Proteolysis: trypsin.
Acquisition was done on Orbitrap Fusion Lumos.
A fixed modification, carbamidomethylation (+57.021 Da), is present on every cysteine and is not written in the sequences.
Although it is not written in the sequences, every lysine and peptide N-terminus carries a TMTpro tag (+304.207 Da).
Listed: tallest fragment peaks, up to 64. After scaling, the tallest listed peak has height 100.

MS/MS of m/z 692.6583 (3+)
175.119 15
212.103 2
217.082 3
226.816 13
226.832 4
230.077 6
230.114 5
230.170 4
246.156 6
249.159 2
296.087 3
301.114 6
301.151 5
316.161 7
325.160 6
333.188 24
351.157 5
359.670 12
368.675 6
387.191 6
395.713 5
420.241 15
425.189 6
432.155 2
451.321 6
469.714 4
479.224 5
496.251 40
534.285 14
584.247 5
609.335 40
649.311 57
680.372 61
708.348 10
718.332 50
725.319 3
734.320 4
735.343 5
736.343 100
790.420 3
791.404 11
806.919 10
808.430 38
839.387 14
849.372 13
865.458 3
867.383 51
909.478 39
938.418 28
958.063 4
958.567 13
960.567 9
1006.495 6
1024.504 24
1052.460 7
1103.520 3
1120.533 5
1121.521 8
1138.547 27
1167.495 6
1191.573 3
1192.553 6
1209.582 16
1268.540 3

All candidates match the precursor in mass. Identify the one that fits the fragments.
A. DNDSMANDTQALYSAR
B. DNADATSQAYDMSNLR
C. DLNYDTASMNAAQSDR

Answer: A
The counts of b and y ions that match are 20 for A, 4 for B and 2 for C.

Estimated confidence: 0.99
Matched peaks: y1+ at 175.119, y2+ at 246.156, y3+ at 333.188, y4+ at 496.251, y5+ at 609.335, y6+ at 680.372, y7+ at 808.430, y8+ at 909.478, y9+ at 1024.504, y10+ at 1138.547, y11+ at 1209.582, b1+ at 420.241, b2+ at 534.285, b3+ at 649.311, b4+ at 736.343, b5+ at 867.383, b6+ at 938.418, b7+ at 1052.460, b8+ at 1167.495, b9+ at 1268.540, y3-NH3+ at 316.161, y4-NH3+ at 479.224, y7-H2O+ at 790.420, y7-NH3+ at 791.404, y7-H2O++ at 395.713, y9-H2O+ at 1006.495, y10-H2O+ at 1120.533, y10-NH3+ at 1121.521, y11-H2O+ at 1191.573, y11-NH3+ at 1192.553, b4-H2O+ at 718.332, b5-H2O+ at 849.372, a4+ at 708.348, a5+ at 839.387, int. TQ-H2O at 212.103, int. DT at 217.082, int. ND at 230.077, int. TQ at 230.114, int. AND at 301.114, int. TQA at 301.151, int. MAND at 432.155